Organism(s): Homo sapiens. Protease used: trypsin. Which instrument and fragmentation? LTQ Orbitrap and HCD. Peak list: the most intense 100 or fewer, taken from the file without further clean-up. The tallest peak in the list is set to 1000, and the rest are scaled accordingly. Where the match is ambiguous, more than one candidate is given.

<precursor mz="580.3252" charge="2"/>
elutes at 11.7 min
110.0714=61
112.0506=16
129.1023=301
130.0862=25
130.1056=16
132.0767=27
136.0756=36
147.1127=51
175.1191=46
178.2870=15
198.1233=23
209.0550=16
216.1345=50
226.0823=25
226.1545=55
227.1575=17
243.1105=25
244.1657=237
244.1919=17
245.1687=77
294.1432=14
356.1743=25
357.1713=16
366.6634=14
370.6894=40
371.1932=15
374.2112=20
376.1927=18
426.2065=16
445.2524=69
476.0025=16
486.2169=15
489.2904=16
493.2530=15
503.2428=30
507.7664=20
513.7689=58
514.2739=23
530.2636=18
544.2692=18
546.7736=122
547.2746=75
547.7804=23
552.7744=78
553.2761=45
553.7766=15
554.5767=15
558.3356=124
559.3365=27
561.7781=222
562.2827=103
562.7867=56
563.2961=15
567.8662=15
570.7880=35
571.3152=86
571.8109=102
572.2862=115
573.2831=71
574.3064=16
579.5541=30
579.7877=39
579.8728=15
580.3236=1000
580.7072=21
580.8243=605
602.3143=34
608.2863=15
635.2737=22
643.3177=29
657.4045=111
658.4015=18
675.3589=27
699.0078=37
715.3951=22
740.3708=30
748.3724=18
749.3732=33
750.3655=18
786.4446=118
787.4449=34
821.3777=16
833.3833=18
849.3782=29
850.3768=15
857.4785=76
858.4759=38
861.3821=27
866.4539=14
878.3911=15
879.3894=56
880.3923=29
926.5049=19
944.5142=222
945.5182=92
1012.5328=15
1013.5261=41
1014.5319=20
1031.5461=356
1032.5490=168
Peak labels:
m/z 175.1191: y1 +R
m/z 374.2112: y3 +QA
m/z 445.2524: y4 +A
m/z 558.3356: y5 +I
m/z 657.4045: y6 +V
m/z 857.4785: y8 +AE
m/z 944.5142: y9 +S
m/z 1031.5461: y10 +S
m/z 216.1345: b2 +KS
m/z 503.2428: b5 +SAE
m/z 602.3143: b6 +V
m/z 715.3951: b7 +I
m/z 786.4446: b8 +A
m/z 926.5049: y9-H2O
m/z 1013.5261: y10-H2O
m/z 507.7664: y10-NH3^2+
m/z 198.1233: b2-H2O
m/z 486.2169: b5-NH3
m/z 571.3152: p-H2O^2+
m/z 571.8109: p-NH3^2+
m/z 580.3236: p^2+
m/z 559.3365: y5 isotope
m/z 580.8243: p^2+ isotope
m/z 787.4449: b8 isotope
m/z 858.4759: y8 isotope
m/z 945.5182: y9 isotope
m/z 1014.5319: y10-H2O isotope
m/z 1032.5490: y10 isotope
Rank 1: KSSAEVIAQAR (99%)
Elemental formula: C48H86N16O17 | Calculated monoisotopic mass: 1158.6357 Da | Explained intensity: 55% | Backbone bonds with an ion: 8 of 10 | Source protein: Dihydropyrimidinase-related protein 2 (DPYSL2, Q16555) | Taxon: Homo sapiens | Measured neutral mass: 1158.636 Da